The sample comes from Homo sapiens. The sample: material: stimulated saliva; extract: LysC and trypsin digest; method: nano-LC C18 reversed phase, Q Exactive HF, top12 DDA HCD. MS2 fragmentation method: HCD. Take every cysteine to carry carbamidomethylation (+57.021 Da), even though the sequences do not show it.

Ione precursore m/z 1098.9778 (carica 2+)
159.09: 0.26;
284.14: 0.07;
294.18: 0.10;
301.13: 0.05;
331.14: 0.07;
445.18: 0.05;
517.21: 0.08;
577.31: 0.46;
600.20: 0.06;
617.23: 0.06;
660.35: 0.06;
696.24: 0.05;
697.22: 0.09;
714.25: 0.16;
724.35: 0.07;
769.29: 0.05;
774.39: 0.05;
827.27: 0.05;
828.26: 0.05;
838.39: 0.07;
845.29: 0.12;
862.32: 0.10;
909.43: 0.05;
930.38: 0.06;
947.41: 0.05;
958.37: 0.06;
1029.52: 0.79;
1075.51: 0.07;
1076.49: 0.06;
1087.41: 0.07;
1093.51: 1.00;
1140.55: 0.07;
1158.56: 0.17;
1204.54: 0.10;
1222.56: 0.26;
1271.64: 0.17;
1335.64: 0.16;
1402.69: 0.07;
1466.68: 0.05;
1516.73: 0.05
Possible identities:
#1 SGWNGDNMLEPSANM(ox)PWFK [0.99]
Mods: oxidation on M15
Monoisotopic mass: 2195.9405 Da
Mass error: +0.3 ppm
Bonds covered: 12 of 18
Observed mass: 2195.941 Da
Marked peaks: y2 294.18; y4 577.31; y5 724.35; y6 838.39; y7 909.43; y9 1093.51; y10 1222.56; y11 1335.64; y12 1466.68; b3 331.14; b4 445.18; b6 617.23; b8 862.32; y5-CH4SO 660.35; y6-CH4SO 774.39; y9-CH4SO 1029.52; y9-H2O 1075.51; y9-NH3 1076.49; y10-CH4SO 1158.56; y10-H2O 1204.54; y11-CH4SO 1271.64; y12-CH4SO 1402.69; y13-CH4SO 1516.73; b6-NH3 600.20; b7-NH3 714.25; b8-NH3 845.29; b9-NH3 958.37; b10-NH3 1087.41; internal PW 284.14; internal WN 301.13; internal PSANM(ox) 517.21; imm. W 159.09